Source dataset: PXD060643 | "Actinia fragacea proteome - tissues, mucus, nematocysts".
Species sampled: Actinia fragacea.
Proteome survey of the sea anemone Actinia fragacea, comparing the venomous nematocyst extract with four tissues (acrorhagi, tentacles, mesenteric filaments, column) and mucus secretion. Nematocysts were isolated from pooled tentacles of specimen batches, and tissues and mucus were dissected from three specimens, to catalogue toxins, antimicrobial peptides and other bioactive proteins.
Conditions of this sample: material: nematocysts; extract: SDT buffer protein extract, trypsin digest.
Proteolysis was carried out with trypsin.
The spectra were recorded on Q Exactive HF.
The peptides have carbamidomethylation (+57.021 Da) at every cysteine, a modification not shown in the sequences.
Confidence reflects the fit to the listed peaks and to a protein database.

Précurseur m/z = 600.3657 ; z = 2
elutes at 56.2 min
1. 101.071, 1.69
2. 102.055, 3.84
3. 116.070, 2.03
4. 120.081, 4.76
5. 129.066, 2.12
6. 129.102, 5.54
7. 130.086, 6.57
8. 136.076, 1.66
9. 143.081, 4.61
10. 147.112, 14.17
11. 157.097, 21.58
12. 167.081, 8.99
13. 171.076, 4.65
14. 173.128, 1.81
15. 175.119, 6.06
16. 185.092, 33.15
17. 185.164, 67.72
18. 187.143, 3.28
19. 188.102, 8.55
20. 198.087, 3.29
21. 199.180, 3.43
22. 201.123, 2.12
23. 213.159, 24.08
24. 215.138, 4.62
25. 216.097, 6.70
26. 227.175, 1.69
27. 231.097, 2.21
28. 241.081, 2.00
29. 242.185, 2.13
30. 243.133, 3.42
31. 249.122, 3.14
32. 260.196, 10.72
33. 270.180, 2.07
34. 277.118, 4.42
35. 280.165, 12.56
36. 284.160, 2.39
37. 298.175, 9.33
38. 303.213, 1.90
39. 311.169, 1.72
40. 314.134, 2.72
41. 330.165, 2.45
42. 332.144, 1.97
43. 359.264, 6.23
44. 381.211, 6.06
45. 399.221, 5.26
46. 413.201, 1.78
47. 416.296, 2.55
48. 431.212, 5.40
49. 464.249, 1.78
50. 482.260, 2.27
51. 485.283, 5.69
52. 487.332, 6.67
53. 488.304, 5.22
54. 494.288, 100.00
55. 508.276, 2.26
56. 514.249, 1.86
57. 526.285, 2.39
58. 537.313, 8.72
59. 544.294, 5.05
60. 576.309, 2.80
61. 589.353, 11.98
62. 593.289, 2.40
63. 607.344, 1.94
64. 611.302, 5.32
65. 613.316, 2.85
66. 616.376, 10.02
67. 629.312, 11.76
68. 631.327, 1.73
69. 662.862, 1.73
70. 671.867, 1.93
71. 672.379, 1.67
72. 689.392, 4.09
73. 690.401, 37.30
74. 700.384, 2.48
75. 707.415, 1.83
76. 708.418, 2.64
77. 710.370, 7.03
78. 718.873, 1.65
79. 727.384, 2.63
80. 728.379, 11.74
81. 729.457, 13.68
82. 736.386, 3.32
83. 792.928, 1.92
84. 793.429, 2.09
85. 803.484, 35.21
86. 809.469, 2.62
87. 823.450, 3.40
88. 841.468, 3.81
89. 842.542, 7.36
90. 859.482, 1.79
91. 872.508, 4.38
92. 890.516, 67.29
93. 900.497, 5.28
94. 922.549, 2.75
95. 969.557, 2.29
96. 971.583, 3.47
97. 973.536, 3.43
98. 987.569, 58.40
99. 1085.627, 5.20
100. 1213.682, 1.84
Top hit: VLPSITTEVLK [high]
Mods: none
Monoisotopic mass: 1198.7173 Da
Precursor error: -0.4 ppm
Share of listed intensity explained: 72%
Bond coverage: 9 of 10
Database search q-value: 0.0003
Protein: Prohibitin (LOC116295634, A0A6P8HVK6)
Observed mass: 1198.717 Da
Residues whose order the peaks leave open: V1-L2
Peak labels:
  102.055 immonium E
  129.102 y1-18
  130.086 y1-17
  147.112 y1
  157.097 internal-PS-28
  167.081 internal-PS-18
  173.128 internal-SI-28
  185.092 internal-PS
  185.164 a2
  187.143 internal-IT-28
  201.123 internal-SI
  213.159 b2
  215.138 internal-IT
  231.097 internal-TE
  242.185 y2-18
  260.196 y2
  280.165 internal-LPS-18
  298.175 internal-LPS
  314.134 internal-TTE-18
  330.165 internal-TEV
  332.144 internal-TTE
  359.264 y3
  399.221 internal-PSIT
  431.212 internal-TTEV
  485.283 y9-18(2+)
  488.304 y4
  494.288 y9(2+)
  589.353 y5
  629.312 internal-PSITTE
  690.401 y6
  803.484 y7
  823.450 b8-18
  841.468 b8
  872.508 y8-18
  890.516 y8
  969.557 y9-18
  987.569 y9
Probably co-isolated: NTLEEQNELLEALKR, 3+, precursor 600.66. Ions: y1 175.119, b2 216.097, y2 303.213, y3 416.296, y4 487.332, y5 616.376, y6 729.457, y7 842.542, y8 971.583, y9 1085.627, y10 1213.682